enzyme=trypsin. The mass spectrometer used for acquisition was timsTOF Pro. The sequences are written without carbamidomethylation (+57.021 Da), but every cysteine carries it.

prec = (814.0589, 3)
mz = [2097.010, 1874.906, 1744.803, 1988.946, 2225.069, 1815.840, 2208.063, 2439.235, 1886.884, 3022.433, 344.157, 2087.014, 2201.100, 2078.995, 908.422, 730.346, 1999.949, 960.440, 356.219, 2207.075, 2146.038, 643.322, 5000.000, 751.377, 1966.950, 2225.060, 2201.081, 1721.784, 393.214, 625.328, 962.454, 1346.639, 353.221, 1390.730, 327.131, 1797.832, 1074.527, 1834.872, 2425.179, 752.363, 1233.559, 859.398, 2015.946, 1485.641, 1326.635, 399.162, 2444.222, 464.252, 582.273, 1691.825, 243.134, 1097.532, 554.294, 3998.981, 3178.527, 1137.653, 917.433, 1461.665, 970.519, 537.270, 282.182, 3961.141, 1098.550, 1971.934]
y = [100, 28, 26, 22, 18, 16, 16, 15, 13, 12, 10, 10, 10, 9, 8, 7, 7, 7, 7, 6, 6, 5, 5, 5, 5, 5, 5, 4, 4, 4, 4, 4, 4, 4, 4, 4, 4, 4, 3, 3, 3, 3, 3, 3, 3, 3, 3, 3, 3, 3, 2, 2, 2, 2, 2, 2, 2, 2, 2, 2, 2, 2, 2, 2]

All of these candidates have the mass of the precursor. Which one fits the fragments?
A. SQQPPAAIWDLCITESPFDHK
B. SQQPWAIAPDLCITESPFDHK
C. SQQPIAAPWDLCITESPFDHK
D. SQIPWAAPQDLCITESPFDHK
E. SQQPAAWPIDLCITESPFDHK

It is C, SQQPIAAPWDLCITESPFDHK.

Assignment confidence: near certain, 99%
Fragment ions:
2097.010	y18
1744.803	y14
2225.069	y19
1815.840	y15
2208.063	y19-NH3
1886.884	y16
344.157	b3
2078.995	y18-H2O
908.422	y15²⁺
730.346	y6
1999.949	y17
960.440	y8
2207.075	y19-H2O
643.322	y5
625.328	b6
1346.639	y11
353.221	internal PIAA
327.131	b3-NH3
1797.832	b16
1233.559	y10
859.398	y7
554.294	b5
1461.665	y12
537.270	y9²⁺
282.182	internal PIA